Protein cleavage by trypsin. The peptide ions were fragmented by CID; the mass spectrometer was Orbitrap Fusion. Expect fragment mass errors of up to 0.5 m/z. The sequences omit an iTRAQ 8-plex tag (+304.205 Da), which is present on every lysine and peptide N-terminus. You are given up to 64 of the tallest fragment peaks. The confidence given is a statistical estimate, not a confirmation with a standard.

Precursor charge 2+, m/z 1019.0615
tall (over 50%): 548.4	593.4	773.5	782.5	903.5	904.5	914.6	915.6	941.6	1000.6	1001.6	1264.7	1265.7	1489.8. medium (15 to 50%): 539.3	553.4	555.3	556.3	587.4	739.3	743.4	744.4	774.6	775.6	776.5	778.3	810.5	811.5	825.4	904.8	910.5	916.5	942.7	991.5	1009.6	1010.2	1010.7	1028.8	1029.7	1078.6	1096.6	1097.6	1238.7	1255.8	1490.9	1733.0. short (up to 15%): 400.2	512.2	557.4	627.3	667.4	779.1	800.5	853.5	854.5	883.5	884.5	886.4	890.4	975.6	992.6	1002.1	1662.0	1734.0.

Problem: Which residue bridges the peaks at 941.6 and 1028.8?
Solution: Measured gap 87.2 versus residue mass 87.0: a match to serine (S).

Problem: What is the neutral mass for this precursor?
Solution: First m/z − 1.00728, then × 2: 2036.108 Da.

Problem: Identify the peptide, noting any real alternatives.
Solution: AYQDQVSPAPGAPK (0.99)

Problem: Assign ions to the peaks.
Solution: 539.3 (b2), 548.4 (y2), 667.4 (b3), 773.5 (y5), 774.6 (y5 iso1), 782.5 (b4), 910.5 (b5), 941.6 (y7), 942.7 (y7 iso1), 991.5 (b6-H2O), 1009.6 (b6), 1010.2 (p-H2O++), 1028.8 (y8), 1029.7 (y8 iso1), 1078.6 (b7-H2O), 1096.6 (b7), 1097.6 (b7 iso1), 1238.7 (y10-NH3), 1255.8 (y10), 1264.7 (b9), 1265.7 (b9 iso1), 1489.8 (b12), 1490.9 (b12 iso1), 1662.0 (y13)

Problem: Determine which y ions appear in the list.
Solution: y2, y5, y7, y8, y10 and y13.

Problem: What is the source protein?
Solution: Myocardin-related transcription factor A (Mrtfa, Q8K4J6), residues 417 to 430.

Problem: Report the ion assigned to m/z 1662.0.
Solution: You are looking at y13 at m/z 1662.0, which corresponds to the last 13 residues (YQDQVSPAPGAPK), charge 1+.